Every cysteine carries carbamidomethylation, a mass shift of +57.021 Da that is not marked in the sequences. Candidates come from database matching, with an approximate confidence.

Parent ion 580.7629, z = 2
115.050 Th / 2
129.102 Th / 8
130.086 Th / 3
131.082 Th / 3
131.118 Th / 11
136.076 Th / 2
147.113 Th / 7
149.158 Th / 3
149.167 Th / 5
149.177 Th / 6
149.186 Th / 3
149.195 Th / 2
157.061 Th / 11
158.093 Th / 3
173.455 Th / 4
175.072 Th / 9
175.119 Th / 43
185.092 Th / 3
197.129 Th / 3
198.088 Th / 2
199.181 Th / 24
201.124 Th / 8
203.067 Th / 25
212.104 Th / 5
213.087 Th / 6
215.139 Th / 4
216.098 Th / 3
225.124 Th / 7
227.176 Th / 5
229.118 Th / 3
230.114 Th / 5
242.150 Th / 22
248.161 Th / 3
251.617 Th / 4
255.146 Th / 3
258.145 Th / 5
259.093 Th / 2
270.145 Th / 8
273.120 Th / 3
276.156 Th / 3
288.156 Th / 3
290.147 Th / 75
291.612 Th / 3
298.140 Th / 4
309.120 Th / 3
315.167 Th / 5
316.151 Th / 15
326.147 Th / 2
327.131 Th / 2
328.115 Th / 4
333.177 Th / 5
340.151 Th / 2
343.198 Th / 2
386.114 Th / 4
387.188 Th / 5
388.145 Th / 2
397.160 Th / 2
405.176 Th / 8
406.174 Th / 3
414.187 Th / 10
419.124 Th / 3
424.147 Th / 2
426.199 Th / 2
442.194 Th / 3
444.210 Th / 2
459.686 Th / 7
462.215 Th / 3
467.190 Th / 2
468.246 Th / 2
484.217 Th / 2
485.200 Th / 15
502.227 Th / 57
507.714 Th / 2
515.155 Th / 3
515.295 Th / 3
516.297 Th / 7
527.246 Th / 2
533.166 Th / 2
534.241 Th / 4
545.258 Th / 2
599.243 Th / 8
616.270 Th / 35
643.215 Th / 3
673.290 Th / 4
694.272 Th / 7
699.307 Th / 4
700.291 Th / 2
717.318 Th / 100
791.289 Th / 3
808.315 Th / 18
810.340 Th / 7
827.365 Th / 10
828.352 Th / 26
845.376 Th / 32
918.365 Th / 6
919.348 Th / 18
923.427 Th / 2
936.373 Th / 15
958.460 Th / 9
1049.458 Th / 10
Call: SDLQTNPDDR, probability 0.99
PTMs: none
Formula: C45H73N15O21
Calculated monoisotopic mass: 1159.5105 Da
Explained intensity: 65%
Bonds covered: 8 of 9
From protein: Autotransporter beta-domain protein (HMPREF0397_1283, D5RDJ8)
Residues: 1681-1690
Taxon: Fusobacterium nucleatum
Neutral mass: 1159.511 Da
Peak assignments:
175.119 y1
290.147 y2
405.176 y3
502.227 y4
616.270 y5
717.318 y6
845.376 y7
958.460 y8
203.067 b2
316.151 b3
444.210 b4
545.258 b5
158.093 y1-NH3
273.120 y2-NH3
388.145 y3-NH3
484.217 y4-H2O
485.200 y4-NH3
599.243 y5-NH3
699.307 y6-H2O
700.291 y6-NH3
827.365 y7-H2O
828.352 y7-NH3
414.187 y7-H2O^2+
298.140 b3-H2O
426.199 b4-H2O
527.246 b5-H2O
175.072 a2
288.156 a3
185.092 int(PD-CO)
198.088 int(TN-H2O)
201.124 int(DL-CO)
212.104 int(NP)
213.087 int(PD)
216.098 int(TN)
229.118 int(DL)
230.114 int(QT)
242.150 int(LQ)
327.131 int(NPD)
328.115 int(PDD)
343.198 int(LQT)

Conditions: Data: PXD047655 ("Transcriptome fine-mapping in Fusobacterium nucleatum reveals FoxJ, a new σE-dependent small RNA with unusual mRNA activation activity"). The analysed material came from Fusobacterium nucleatum subsp. nucleatum ATCC 23726. Sample conditions: strain: ATCC 23726; material: cells; genome: NZ_CP028109.1. The protein sample was treated with trypsin for digestion. Acquisition details: instrument Orbitrap Fusion, fragmentation HCD.